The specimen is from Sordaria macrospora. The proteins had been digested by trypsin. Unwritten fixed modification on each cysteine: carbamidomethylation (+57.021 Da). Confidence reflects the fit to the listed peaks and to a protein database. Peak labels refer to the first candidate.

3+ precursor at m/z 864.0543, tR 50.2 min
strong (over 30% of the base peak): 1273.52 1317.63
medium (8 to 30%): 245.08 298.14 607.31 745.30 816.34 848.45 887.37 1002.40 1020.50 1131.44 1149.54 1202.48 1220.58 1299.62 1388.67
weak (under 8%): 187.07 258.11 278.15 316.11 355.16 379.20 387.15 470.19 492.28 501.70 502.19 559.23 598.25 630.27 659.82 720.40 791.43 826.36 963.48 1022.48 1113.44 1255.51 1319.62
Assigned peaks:
y2 +MK: 278.15
y3 +T: 379.20
y4 +L: 492.28
y5 +D: 607.31
y6 +I: 720.40
y7 +A: 791.43
y8 +G: 848.45
y9 +D: 963.48
y10 +G: 1020.50
y11 +E: 1149.54
y12 +A: 1220.58
y13 +P: 1317.63
y14 +A: 1388.67
b5: 559.23
b6 +A: 630.27
b7 +D: 745.30
b8 +A: 816.34
b9 +A: 887.37
b10 +D: 1002.40
b10 2+: 501.70
b11 +E: 1131.44
b12 +A: 1202.48
b13 +A: 1273.52
y13-H2O: 1299.62
b3-H2O: 355.16
b4-H2O: 470.19
b11-H2O: 1113.44
b13-H2O: 1255.51
internal DA: 187.07
internal DE: 245.08
internal DAA: 258.11
internal PAE: 298.14
internal EDA: 316.11
internal EDAA: 387.15
Peptide: KDEDAADAADEAAPAEGDGAIDLTMK
Reliability: 99%
Mods: none
Intensity explained: 95%
Bond coverage: 20 of 25
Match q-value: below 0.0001
Taxon: Sordaria macrospora
Order taken from the database: K1-A5, M25-K26